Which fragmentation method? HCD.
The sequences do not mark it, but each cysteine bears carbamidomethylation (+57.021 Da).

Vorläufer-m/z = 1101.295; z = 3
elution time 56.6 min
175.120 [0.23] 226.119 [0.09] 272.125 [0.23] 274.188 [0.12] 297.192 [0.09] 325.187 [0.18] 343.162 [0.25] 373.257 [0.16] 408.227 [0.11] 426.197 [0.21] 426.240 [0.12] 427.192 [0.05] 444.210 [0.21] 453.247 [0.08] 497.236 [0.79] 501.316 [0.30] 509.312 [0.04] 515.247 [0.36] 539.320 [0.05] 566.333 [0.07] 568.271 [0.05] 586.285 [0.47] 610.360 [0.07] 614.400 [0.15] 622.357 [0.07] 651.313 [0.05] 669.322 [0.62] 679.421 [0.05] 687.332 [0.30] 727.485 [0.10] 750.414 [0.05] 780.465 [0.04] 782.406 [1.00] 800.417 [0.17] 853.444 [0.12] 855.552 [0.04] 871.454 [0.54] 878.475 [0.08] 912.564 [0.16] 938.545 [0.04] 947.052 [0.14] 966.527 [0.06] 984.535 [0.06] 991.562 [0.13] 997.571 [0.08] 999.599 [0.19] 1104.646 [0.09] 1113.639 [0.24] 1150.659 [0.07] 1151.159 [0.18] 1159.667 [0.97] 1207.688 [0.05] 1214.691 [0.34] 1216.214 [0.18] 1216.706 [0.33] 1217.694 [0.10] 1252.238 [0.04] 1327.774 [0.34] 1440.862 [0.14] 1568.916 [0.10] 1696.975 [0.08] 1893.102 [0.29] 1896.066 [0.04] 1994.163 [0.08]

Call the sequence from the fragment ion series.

Converting the precursor at m/z 1101.295 (3+) to neutral mass gives 3300.863 Da.

Take water plus a proton (19.018) as the start and read the y series from the C-terminus:
y1 175.120: +156.102 = R
y2 274.188: +99.068 = V
y3 373.257: +99.069 = V
y4 501.316: +128.059 = Q
y5 614.400: +113.084 = L/I
y6 727.485: +113.085 = L/I
y7 855.552: +128.067 = Q
y8 912.564: +57.012 = G
y9 999.599: +87.035 = S
y10 1113.639: +114.040 = N
y11 1214.691: +101.052 = T
y12 1327.774: +113.083 = L/I
y13 1440.862: +113.088 = L/I
y14 1568.916: +128.054 = Q
y15 1696.975: +128.059 = Q
y17 1893.102: +196.127 = a gap that fits P + V (order open)
Delta (MH+ - last y): 1408.77 = an unresolved gap

The b ladder begins at 1.007 (a proton) and is read from the N-terminus:
b? 272.125: +271.118 = a gap that fits D + R (order open)
b? 343.162: +71.037 = A
b? 444.210: +101.048 = T
b? 515.247: +71.037 = A
b? 586.285: +71.038 = A
b? 687.332: +101.047 = T
b? 800.417: +113.085 = L/I
b? 871.454: +71.037 = A
b? 984.535: +113.081 = L/I

From b 984.535, y 1893.102 and the neutral mass: 425.24 = an unresolved gap

What the steps support is (271.118 Da)ATAATLAL(425.24 Da)(196.127 Da)QQLLTNSGQLLQVVR; they leave the rest open. Any L could be I.

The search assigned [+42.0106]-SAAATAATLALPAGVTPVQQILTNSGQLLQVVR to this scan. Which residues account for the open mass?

271.118: [+42.0106]-SAA, 271.117 by calculation
425.24: PAGVT, 425.227 by calculation
196.127: PV, 196.121 by calculation
The peptide's calculated mass is 3300.841 Da.

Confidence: 0.99
Interpreted peaks:
* 175.120 = y1 +R
* 274.188 = y2 +V
* 373.257 = y3 +V
* 501.316 = y4 +Q
* 614.400 = y5 +L
* 727.485 = y6 +L
* 855.552 = y7 +Q
* 912.564 = y8 +G
* 999.599 = y9 +S
* 1113.639 = y10 +N
* 1214.691 = y11 +T
* 1327.774 = y12 +L
* 1440.862 = y13 +I
* 1568.916 = y14 +Q
* 1696.975 = y15 +Q
* 1893.102 = y17 +PV
* 947.052 = y17^2
* 997.571 = y18^2 +T
* 1159.667 = y22^2
* 1216.214 = y23^2 +L
* 272.125 = b3 +[+42.0106]-SAA
* 343.162 = b4 +A
* 444.210 = b5 +T
* 515.247 = b6 +A
* 586.285 = b7 +A
* 687.332 = b8 +T
* 800.417 = b9 +L
* 871.454 = b10 +A
* 984.535 = b11 +L
* 938.545 = y17-NH3^2
* 1150.659 = y22-H2O^2
* 1151.159 = y22-NH3^2
* 1207.688 = y23-NH3^2
* 426.197 = b5-H2O
* 497.236 = b6-H2O
* 568.271 = b7-H2O
* 669.322 = b8-H2O
* 782.406 = b9-H2O
* 853.444 = b10-H2O
* 966.527 = b11-H2O
* 226.119 = internal PAG
* 325.187 = internal PVQ
* 453.247 = internal PVQQ
* 566.333 = internal PVQQI
* 1216.706 = y23^2 isotope